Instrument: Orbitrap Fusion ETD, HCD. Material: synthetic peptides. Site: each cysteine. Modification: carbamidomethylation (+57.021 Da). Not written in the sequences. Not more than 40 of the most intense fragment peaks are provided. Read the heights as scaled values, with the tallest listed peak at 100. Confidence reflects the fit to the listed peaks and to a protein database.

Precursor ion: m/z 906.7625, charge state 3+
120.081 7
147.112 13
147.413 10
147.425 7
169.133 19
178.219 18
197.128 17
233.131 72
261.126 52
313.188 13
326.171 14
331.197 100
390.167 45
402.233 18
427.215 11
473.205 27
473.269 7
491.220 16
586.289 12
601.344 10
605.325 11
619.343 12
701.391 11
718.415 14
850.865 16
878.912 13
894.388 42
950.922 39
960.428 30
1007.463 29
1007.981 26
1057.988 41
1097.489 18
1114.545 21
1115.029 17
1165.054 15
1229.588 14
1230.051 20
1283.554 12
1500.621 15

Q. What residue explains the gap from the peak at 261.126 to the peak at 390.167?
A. Gap of 129.041 observed, consistent with residue mass 129.043 for glutamate (E).

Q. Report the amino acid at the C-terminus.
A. Lysine, symbol K.

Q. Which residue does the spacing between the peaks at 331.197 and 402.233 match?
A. Gap 71.036: alanine (A), residue mass 71.037.

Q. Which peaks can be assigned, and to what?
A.
ion	m/z
y1 +K	147.112
y3 +PS	331.197
y4 +A	402.233
y5 +A	473.269
y10	960.428
y11 +H	1097.489
y12 +W	1283.554
y14 +GC	1500.621
y16^2 +SL	850.865
y17^2 +S	894.388
y18^2 +I	950.922
y19^2 +L	1007.463
y20^2 +T	1057.988
y21^2 +L	1114.545
y22^2 +T	1165.054
y23^2 +E	1229.588
b2 +M(ox)L	261.126
b3 +E	390.167
b4 +T	491.220
y3-H2O	313.188
b2-CH4SO	197.128
b3-CH4SO	326.171
b4-CH4SO	427.215
b4-H2O	473.205
b5-H2O	586.289
a2	233.131
y19^2 13C	1007.981
y21^2 13C	1115.029

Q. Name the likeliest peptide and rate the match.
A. M(ox)LETLTLISSLGCWHGGEDEAAPSK
Reliability: 99%
Competing matches: none found

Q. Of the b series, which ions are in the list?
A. b2, b3 and b4.

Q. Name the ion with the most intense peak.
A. The peak at m/z 331.197 comes from y3, that is, the last 3 residues (PSK), charge 1+.

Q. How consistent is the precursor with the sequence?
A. The theoretical value, m/z 906.7632, yields a relative error of -0.7 ppm.

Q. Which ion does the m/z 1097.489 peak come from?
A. m/z 1097.489: y11, the last 11 residues (HGGEDEAAPSK), charge 1+.